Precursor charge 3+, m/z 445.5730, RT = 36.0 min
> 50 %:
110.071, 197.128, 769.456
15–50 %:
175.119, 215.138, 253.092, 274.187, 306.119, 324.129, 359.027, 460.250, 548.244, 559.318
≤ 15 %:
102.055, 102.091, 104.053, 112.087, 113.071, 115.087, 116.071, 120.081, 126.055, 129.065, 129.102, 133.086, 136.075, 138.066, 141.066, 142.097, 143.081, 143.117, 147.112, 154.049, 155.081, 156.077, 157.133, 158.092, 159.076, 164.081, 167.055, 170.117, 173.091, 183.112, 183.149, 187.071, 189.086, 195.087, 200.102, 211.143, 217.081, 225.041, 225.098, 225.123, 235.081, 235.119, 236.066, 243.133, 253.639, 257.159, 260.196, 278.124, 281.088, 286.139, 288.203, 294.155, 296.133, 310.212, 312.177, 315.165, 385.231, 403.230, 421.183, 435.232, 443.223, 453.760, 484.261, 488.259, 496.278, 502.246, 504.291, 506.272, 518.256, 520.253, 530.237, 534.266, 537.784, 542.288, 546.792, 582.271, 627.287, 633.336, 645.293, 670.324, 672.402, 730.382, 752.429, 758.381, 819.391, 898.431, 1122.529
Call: ELADHPLVGEVR
Probability: 0.99
Modified residues: none; Calculated monoisotopic mass: 1333.6990 Da; Precursor mass error: -1.4 ppm; Matched intensity: 64%; Bond coverage: 9 of 11; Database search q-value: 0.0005; Residues the ladder does not order: E1-L2, A3-D4
Ions assigned: y1 175.119, y2 274.187, y3 403.230, y4 460.250, y5 559.318, y6 672.402, y7 769.456, y7^2+ 385.231, y8^2+ 453.760, y10^2+ 546.792, b2 243.133, y1-NH3 158.092, y2-NH3 257.159, y4-NH3 443.223, y5-NH3 542.288, y7-NH3 752.429, y10-H2O^2+ 537.784, b2-H2O 225.123, b5-H2O 548.244, b6-H2O 645.293, b7-H2O 758.381, a1 102.055, a2 215.138, AD-CO internal 159.076, PL-CO internal 183.149, AD internal 187.071, PL internal 211.143, DH-CO internal 225.098, HP internal 235.119, DH internal 253.092, VGE internal 286.139, PLV internal 310.212, ADH internal 324.129, ADHP internal 421.183, PLVGE internal 496.278, imm. H 110.071, imm. R-NH3 112.087

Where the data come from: Digestion protease: trypsin. For these measurements the instrument was Q Exactive.